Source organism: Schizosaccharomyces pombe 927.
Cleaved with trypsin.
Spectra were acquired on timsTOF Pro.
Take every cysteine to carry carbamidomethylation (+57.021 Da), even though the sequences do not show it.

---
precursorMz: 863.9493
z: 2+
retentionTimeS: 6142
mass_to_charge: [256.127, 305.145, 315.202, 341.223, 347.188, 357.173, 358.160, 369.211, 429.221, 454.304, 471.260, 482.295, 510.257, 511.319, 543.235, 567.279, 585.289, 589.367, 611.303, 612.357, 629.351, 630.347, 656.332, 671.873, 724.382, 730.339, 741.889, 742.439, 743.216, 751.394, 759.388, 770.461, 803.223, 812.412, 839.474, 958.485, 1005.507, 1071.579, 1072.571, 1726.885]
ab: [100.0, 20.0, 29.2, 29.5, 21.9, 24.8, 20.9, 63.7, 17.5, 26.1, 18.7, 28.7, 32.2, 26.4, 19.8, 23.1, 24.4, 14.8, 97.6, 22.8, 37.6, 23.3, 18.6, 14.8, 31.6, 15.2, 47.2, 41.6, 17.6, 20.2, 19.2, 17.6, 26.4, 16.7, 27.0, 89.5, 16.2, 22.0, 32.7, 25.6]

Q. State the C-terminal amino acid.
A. Lysine (K).

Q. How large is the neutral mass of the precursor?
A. Subtract 1.00728 from the m/z and multiply the result by 2: 1725.884 Da.

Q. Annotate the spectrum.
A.
347.188,y3
357.173,b3
510.257,y4
567.279,b5-H2O
585.289,b5
611.303,y5
656.332,b6
724.382,y6
751.394,b7-H2O
958.485,y8
1071.579,y9
1726.885,p

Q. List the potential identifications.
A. DLQLDAISFLTYAEK - very strong